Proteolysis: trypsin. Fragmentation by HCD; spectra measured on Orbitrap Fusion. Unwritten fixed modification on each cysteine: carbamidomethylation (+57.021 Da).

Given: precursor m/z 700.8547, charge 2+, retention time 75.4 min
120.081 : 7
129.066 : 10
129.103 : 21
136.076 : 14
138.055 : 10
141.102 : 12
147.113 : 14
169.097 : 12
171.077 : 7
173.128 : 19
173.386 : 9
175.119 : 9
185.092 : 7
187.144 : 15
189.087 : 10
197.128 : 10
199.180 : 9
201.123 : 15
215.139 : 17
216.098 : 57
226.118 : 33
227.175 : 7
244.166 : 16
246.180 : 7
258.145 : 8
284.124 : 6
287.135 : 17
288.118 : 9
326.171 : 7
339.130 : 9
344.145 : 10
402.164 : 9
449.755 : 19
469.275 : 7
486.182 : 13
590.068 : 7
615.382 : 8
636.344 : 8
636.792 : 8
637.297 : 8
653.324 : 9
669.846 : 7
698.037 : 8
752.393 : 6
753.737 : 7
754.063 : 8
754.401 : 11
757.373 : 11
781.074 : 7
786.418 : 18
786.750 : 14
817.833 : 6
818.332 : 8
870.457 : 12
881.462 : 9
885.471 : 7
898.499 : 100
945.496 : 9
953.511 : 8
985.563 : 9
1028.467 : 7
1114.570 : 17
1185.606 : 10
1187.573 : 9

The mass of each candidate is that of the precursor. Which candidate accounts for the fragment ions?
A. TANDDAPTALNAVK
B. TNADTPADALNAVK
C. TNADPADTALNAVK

B; TNADTPADALNAVK.

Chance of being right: 99%
Marked peaks: 147.113 y1 +K, 246.180 y2 +V, 615.382 y6, 898.499 y9 +PAD, 449.755 y9++, 1114.570 y11 +DT, 1185.606 y12 +A, 216.098 b2 +TN, 287.135 b3 +A, 402.164 b4 +D, 129.103 y1-H2O, 881.462 y9-NH3, 486.182 b5-NH3, 284.124 int. PAD, 288.118 int. ADT